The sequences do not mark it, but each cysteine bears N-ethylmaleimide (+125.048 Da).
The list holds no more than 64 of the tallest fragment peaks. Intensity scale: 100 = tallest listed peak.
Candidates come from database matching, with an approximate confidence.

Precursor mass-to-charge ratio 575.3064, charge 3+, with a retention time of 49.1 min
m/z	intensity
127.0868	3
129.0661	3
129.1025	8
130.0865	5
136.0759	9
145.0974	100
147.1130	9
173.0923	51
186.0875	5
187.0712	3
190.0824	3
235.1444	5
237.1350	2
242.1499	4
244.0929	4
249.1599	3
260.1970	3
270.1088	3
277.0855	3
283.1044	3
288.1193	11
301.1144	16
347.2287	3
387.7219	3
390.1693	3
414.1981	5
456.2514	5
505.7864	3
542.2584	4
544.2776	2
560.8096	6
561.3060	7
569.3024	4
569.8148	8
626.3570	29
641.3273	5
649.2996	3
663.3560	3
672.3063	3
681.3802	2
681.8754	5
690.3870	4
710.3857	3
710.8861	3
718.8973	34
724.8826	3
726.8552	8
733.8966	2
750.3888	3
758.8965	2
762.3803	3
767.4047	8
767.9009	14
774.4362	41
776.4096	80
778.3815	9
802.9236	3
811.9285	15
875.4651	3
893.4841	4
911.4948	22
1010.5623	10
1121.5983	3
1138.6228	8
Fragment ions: 147.11: y1 +K, 260.20: y2 +L, 347.23: y3 +S, 774.44: y7, 387.72: y7++, 911.49: y8 +H, 456.25: y8++, 1010.56: y9 +V, 505.79: y9++, 1138.62: y10 +Q, 569.81: y10++, 626.36: y11++ +L, 690.39: y12++ +Q, 718.90: y13++ +G, 776.41: y14++ +D, 811.93: y15++ +A, 173.09: b2 +TA, 288.12: b3 +D, 129.10: y1-H2O, 130.09: y1-NH3, 893.48: y8-H2O, 1121.60: y10-NH3, 560.81: y10-H2O++, 561.31: y10-NH3++, 681.38: y12-H2O++, 681.88: y12-NH3++, 710.39: y13-NH3++, 767.40: y14-H2O++, 767.90: y14-NH3++, 802.92: y15-H2O++, 270.11: b3-H2O, 145.10: a2, 569.30: parent-H2O+++, 186.09: int. GQ, 187.07: int. AD, 237.14: int. VH, 242.15: int. QL, 244.09: int. ADG, 301.11: int. DGQ, 414.20: int. DGQL, 710.89: y13-NH3++ 13C
Suggested sequence: TADGQLQVHPQTTSLK (99%)
Chemical formula: C73H122N22O26; Calculated monoisotopic mass: 1722.8901 Da; Precursor mass error: +4.2 ppm; From protein: Inositol-3-phosphate synthase (Inos, O97477); Position in protein: 37-52; Organism: Drosophila melanogaster; Observed mass: 1722.897 Da; Residues whose order the peaks leave open: P10-T13

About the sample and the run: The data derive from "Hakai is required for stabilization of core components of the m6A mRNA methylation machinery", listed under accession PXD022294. The origin of the sample is Drosophila melanogaster. Recorded for this sample: strain: S2R+; material: cells; silac mix: Hakai knockdown (heavy) vs lacZ control knockdown (light), forward. Proteolysis: trypsin. Measured on Q Exactive Plus (HCD).